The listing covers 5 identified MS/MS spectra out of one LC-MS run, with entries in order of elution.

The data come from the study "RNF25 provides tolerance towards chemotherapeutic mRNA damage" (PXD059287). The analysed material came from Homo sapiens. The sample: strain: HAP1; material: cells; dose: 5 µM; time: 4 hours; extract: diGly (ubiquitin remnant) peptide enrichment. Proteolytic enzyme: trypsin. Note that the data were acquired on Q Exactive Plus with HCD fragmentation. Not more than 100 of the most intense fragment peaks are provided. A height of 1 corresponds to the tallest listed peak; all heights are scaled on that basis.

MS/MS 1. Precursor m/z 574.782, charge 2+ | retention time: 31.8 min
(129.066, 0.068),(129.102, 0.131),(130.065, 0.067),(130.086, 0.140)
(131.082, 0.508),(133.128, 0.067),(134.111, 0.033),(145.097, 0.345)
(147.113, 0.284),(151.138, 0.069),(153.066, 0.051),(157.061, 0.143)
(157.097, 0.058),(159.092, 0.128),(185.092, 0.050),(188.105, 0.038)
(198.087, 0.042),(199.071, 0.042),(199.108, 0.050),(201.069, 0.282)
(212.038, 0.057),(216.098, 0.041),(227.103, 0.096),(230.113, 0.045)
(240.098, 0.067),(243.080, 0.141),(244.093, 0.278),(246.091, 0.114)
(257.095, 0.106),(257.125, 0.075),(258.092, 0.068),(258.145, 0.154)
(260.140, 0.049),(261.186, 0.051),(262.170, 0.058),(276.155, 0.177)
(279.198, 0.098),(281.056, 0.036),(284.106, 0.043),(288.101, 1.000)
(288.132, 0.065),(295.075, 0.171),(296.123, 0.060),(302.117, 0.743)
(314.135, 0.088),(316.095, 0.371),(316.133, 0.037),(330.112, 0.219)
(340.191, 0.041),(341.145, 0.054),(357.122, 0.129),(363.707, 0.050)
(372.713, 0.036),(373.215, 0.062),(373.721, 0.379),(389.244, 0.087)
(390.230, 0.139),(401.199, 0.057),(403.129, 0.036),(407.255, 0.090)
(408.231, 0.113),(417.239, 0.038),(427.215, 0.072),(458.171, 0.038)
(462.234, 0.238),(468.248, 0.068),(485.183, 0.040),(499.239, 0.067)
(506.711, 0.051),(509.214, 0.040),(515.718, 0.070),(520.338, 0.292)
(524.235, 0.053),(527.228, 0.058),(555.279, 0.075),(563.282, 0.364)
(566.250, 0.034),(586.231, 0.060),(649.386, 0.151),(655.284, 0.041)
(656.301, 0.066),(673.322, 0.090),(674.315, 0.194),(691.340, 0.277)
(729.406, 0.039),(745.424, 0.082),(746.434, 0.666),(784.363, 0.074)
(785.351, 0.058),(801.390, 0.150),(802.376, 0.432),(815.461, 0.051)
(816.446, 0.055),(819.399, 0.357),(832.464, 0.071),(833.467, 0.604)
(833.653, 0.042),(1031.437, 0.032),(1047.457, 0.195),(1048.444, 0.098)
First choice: SC[+125.0477]SPELQQK[+4.0251], fairly confident
Taxon: Homo sapiens
Precursor neutral mass: 1147.549 Da
Ions assigned: 133.128 (y1-H2O+); 134.111 (y1-NH3+); 151.138 (y1+); 261.186 (y2-H2O+); 262.170 (y2-NH3+); 279.198 (y2+); 288.101 (a2+); 296.123 (SPE-H2O internal); 314.135 (SPE internal); 316.095 (b2+); 373.721 (y6++); 389.244 (y3-H2O+); 390.230 (y3-NH3+); 403.129 (b3+); 407.255 (y3+); 408.231 (y7-H2O++); 417.239 (y7++); 468.248 (PELQ internal); 520.338 (y4+); 649.386 (y5+); 729.406 (y6-NH3+); 746.434 (y6+); 815.461 (y7-H2O+); 816.446 (y7-NH3+); 833.467 (y7+)

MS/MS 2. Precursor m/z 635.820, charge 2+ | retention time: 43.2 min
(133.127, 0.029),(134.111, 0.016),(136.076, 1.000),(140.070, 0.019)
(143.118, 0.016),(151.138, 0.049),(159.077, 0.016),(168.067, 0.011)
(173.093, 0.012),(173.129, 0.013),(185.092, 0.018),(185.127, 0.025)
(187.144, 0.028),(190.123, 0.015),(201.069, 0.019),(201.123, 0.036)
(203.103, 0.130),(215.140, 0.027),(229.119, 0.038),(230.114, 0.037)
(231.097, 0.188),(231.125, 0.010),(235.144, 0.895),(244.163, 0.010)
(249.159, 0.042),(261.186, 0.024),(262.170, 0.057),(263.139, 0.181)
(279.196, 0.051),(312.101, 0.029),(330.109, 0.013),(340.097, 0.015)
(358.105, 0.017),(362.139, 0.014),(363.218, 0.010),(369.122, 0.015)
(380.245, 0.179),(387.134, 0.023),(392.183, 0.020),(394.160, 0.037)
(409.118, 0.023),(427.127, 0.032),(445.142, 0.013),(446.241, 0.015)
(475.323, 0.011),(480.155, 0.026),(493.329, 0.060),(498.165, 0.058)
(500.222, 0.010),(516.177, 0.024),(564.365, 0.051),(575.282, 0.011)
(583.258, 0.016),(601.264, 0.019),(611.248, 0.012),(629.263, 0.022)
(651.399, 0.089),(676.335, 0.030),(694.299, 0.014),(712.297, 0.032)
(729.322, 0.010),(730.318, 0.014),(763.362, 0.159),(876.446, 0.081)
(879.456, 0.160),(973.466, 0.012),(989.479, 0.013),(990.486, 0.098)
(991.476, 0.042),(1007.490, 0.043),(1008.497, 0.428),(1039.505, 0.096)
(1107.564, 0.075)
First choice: YVEC[+125.0477]SALTQK[+4.0251], fairly confident
Precursor neutral mass: 1269.625 Da
Ions assigned: 133.127 (y1-H2O+); 134.111 (y1-NH3+); 136.076 (imm(Y)); 151.138 (y1+); 159.077 (SA internal); 185.127 (AL internal); 187.144 (LT-CO internal); 201.123 (VE-CO internal); 215.140 (LT internal); 229.119 (VE internal); 230.114 (TQ internal); 235.144 (a2+); 261.186 (y2-H2O+); 262.170 (y2-NH3+); 263.139 (b2+); 279.196 (y2+); 330.109 (EC[+125.0477]-CO internal); 340.097 (EC[+125.0477]-H2O internal); 358.105 (EC[+125.0477] internal); 363.218 (y3-NH3+); 369.122 (C[+125.0477]SA-H2O internal); 380.245 (y3+); 387.134 (C[+125.0477]SA internal); 392.183 (b3+); 427.127 (EC[+125.0477]S-H2O internal); 445.142 (EC[+125.0477]S internal); 475.323 (y4-H2O+); 493.329 (y4+); 500.222 (C[+125.0477]SAL internal); 516.177 (EC[+125.0477]SA internal); 564.365 (y5+); 651.399 (y6+); 879.456 (y7+); 990.486 (y8-H2O+); 991.476 (y8-NH3+); 1008.497 (y8+); 1107.564 (y9+)

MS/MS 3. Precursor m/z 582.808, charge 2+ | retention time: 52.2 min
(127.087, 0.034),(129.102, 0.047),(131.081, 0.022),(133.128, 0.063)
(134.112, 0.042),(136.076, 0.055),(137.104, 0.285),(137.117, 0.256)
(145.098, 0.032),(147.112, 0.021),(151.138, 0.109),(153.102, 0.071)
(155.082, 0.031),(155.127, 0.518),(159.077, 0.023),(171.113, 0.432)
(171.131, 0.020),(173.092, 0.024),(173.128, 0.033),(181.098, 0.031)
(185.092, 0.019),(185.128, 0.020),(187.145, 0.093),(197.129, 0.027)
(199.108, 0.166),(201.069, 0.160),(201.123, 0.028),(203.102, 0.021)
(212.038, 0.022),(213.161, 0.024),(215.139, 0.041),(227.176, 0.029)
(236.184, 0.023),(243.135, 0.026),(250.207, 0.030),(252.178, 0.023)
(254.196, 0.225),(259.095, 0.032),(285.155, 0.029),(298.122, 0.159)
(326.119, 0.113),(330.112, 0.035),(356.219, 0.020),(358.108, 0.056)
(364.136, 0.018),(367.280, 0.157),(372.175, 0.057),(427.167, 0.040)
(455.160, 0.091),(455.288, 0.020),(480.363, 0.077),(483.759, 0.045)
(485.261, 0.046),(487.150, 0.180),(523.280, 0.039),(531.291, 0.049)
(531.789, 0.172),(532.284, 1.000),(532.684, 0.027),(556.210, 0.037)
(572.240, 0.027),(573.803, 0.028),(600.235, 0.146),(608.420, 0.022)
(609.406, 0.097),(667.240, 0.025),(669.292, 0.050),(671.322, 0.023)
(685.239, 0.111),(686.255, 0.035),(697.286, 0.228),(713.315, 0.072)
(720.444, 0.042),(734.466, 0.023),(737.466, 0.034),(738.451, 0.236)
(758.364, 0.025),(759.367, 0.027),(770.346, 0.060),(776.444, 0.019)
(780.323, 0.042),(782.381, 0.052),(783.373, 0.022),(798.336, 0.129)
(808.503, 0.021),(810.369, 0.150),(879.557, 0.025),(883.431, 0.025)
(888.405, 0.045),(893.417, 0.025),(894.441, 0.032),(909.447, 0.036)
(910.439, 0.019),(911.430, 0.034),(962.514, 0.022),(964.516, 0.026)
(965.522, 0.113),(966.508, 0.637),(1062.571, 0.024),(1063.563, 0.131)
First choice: TPC[+125.0477]EEILVK[+8.0142], fairly confident
Taxon: Homo sapiens
Precursor neutral mass: 1163.601 Da
Ions assigned: 137.117 (y1-H2O+); 155.127 (y1+); 171.113 (a2+); 181.098 (b2-H2O+); 199.108 (b2+); 213.161 (LV internal); 215.139 (EI-CO internal); 227.176 (IL internal); 236.184 (y2-H2O+); 243.135 (EI internal); 254.196 (y2+); 259.095 (EE internal); 298.122 (PC[+125.0477]-CO internal); 326.119 (PC[+125.0477] internal); 330.112 (C[+125.0477]E-CO internal); 356.219 (EIL internal); 358.108 (C[+125.0477]E internal); 367.280 (y3+); 372.175 (EEI internal); 427.167 (b3+); 455.160 (PC[+125.0477]E internal); 455.288 (EILV internal); 480.363 (y4+); 483.759 (y7++); 485.261 (EEIL internal); 487.150 (C[+125.0477]EE internal); 523.280 (y8-H2O++); 532.284 (y8++); 556.210 (b4+); 573.803 (prec-H2O++); 600.235 (C[+125.0477]EEI internal); 609.406 (y5+); 667.240 (b5-H2O+); 697.286 (PC[+125.0477]EEI internal); 720.444 (y6-H2O+); 738.451 (y6+); 770.346 (a6+); 780.323 (b6-H2O+); 798.336 (b6+); 810.369 (PC[+125.0477]EEIL internal); 883.431 (a7+); 893.417 (b7-H2O+); 911.430 (b7+); 966.508 (y7+); 1063.563 (y8+)

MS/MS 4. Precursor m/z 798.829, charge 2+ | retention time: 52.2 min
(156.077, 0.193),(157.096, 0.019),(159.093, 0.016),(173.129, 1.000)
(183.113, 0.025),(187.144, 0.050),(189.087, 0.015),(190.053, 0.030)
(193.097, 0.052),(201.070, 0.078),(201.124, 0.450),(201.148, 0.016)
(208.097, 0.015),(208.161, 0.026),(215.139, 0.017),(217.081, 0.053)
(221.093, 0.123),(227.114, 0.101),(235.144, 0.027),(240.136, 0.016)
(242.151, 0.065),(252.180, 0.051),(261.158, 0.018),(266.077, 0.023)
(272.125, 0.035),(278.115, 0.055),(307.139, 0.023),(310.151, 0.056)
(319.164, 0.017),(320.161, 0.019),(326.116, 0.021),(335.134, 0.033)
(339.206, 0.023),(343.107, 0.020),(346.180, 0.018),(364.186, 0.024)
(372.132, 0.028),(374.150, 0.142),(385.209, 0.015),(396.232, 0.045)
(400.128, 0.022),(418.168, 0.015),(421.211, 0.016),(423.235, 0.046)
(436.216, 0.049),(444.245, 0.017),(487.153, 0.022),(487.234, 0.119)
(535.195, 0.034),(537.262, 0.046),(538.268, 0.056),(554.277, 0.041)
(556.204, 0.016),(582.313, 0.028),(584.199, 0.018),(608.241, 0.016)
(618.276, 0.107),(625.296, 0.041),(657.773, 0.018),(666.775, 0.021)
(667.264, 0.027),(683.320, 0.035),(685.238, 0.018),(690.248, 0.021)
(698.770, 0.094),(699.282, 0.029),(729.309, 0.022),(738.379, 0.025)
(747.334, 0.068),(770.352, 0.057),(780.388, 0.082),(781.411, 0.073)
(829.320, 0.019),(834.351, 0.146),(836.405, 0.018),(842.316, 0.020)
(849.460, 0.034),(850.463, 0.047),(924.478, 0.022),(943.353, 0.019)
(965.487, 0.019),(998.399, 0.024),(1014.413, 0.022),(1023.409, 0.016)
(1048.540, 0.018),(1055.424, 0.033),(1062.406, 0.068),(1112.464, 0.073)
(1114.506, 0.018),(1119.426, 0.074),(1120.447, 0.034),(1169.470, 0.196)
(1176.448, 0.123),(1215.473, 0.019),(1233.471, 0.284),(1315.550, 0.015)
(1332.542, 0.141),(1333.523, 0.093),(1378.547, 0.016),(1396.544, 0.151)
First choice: TVYGGGC[+125.0477]SEMLM[+15.9949]AH, fairly confident
Taxon: Homo sapiens
Precursor neutral mass: 1595.643 Da
Ions assigned: 156.077 (y1+); 173.129 (a2+); 183.113 (b2-H2O+); 189.087 (SE-CO internal); 193.097 (YG-CO internal); 201.124 (b2+); 217.081 (SE internal); 221.093 (YG internal); 227.114 (y2+); 278.115 (YGG internal); 310.151 (y3-CH4SO+); 320.161 (VYG internal); 335.134 (YGGG internal); 343.107 (GGC[+125.0477] internal); 346.180 (b3-H2O+); 364.186 (b3+); 374.150 (y3+); 400.128 (GGGC[+125.0477] internal); 421.211 (b4+); 423.235 (y4-CH4SO+); 487.234 (y4+); 554.277 (y5-CH4SO+); 618.276 (y5+); 666.775 (y12-CH4SO++); 683.320 (y6-CH4SO+); 698.770 (y12++); 729.309 (y6-H2O+); 770.352 (y7-CH4SO+); 834.351 (y7+); 1055.424 (y9-CH4SO+); 1062.406 (y8+); 1119.426 (y9+); 1169.470 (y11-CH4SO+); 1176.448 (y10+); 1233.471 (y11+); 1332.542 (y12-CH4SO+); 1396.544 (y12+)

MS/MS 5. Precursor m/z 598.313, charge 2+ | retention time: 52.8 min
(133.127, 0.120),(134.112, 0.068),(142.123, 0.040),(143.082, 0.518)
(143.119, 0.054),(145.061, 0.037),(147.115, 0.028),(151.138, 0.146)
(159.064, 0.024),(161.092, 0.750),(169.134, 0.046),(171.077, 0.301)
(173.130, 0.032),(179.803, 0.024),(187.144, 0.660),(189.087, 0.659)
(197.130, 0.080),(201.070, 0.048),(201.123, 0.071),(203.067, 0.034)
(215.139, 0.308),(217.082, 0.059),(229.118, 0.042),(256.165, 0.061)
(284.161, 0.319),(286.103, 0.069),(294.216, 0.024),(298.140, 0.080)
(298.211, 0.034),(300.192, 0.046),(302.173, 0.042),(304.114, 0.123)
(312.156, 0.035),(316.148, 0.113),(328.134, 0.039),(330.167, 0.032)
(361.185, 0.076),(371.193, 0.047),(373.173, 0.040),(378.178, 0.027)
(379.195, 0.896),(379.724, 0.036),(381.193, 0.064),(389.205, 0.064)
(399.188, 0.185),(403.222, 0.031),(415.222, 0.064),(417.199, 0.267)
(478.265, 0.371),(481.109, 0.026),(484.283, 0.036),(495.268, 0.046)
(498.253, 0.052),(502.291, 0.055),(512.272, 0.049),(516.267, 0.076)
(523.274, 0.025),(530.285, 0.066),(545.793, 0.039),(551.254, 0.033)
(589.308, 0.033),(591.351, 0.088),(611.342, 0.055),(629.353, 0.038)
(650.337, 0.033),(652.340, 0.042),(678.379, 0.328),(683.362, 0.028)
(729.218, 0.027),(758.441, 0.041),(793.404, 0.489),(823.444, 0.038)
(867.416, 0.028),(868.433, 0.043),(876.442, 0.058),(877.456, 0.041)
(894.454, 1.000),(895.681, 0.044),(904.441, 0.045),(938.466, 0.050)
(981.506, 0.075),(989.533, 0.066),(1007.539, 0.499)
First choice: STLTDSLVC[+125.0477]K[+4.0251], fairly confident
Taxon: Homo sapiens
Precursor neutral mass: 1194.611 Da
Ions assigned: 133.127 (y1-H2O+); 134.112 (y1-NH3+); 151.138 (y1+); 161.092 (a2+); 171.077 (b2-H2O+); 173.130 (SL-CO internal); 187.144 (TL-CO internal); 189.087 (b2+); 197.130 (TL-H2O internal); 201.123 (SL internal); 203.067 (DS internal); 215.139 (TL internal); 217.082 (TD internal); 284.161 (b3-H2O+); 286.103 (TDS-H2O internal); 298.140 (DSL-H2O internal); 300.192 (SLV internal); 302.173 (b3+); 304.114 (TDS internal); 312.156 (LTD-H2O internal); 316.148 (DSL internal); 328.134 (VC[+125.0477] internal); 330.167 (LTD internal); 361.185 (y2-H2O+); 379.195 (y2+); 403.222 (b4+); 415.222 (DSLV internal); 417.199 (LTDS internal); 478.265 (y3+); 495.268 (y8-H2O++); 545.793 (y9-H2O++); 589.308 (prec-H2O++); 591.351 (y4+); 678.379 (y5+); 793.404 (y6+); 876.442 (y7-H2O+); 894.454 (y7+); 989.533 (y8-H2O+); 1007.539 (y8+)